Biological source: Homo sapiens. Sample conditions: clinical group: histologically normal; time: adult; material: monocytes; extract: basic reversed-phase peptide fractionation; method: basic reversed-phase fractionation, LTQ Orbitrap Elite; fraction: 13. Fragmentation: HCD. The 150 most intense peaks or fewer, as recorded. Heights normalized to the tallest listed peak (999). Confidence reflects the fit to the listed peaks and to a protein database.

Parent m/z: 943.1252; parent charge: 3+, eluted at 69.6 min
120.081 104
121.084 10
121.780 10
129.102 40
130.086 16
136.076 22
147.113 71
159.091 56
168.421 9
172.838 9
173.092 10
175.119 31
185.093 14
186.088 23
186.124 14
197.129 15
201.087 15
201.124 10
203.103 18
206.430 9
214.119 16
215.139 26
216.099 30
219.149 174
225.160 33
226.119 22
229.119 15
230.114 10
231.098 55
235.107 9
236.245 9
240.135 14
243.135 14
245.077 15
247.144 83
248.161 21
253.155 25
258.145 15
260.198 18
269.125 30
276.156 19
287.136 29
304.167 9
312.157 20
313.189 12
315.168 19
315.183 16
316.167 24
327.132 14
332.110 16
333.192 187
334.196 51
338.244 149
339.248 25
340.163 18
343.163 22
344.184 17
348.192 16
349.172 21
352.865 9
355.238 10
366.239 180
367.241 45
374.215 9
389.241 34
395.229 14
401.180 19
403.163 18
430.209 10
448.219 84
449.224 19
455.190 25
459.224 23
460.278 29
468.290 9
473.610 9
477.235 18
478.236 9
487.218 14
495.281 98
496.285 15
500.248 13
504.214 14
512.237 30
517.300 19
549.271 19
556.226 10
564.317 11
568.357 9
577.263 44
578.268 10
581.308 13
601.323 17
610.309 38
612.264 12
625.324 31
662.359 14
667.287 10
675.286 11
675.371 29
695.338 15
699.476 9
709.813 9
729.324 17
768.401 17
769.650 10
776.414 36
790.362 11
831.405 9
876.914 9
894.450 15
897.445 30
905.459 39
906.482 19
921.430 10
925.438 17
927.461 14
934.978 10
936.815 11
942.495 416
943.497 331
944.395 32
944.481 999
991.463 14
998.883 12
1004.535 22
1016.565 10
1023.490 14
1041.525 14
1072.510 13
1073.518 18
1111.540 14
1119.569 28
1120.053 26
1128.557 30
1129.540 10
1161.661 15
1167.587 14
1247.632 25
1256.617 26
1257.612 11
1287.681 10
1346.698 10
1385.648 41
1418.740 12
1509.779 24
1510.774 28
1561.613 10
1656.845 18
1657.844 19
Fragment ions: 147.113 (y1), 276.156 (y2), 389.241 (y3), 517.300 (y4), 675.371 (y6), 776.414 (y7), 905.459 (y8), 1004.535 (y9), 1119.569 (y10), 1247.632 (y11), 1346.698 (y12), 1509.779 (y13), 1656.845 (y14), 897.445 (y15++), 247.144 (b2), 348.192 (b3), 477.235 (b4), 921.430 (b8), 129.102 (y1-H2O), 130.086 (y1-NH3), 258.145 (y2-H2O), 601.323 (y5-NH3), 1167.587 (y20-NH3++), 459.224 (b4-H2O), 219.149 (a2), 269.125 (internal GTQ-H2O), 287.136 (internal GTQ), 332.110 (internal TDD), 343.163 (internal VQD), 344.184 (internal TEI), 120.081 (immonium F), 136.076 (immonium Y), 121.084 (immonium F isotope), 478.236 (b4 isotope), 1510.774 (y13 isotope), 1657.844 (y14 isotope)
Rank 1: FVTEITDDLHFYVQDVETGTQLEK, 99%
Modified residues: none; Chemical formula: C127H191N29O44; Matched intensity: 21%; Cleavages seen: 18 of 23; Precursor neutral mass: 2826.354 Da; Order not shown by the fragments: F1-V2, I5-D8, G19-T20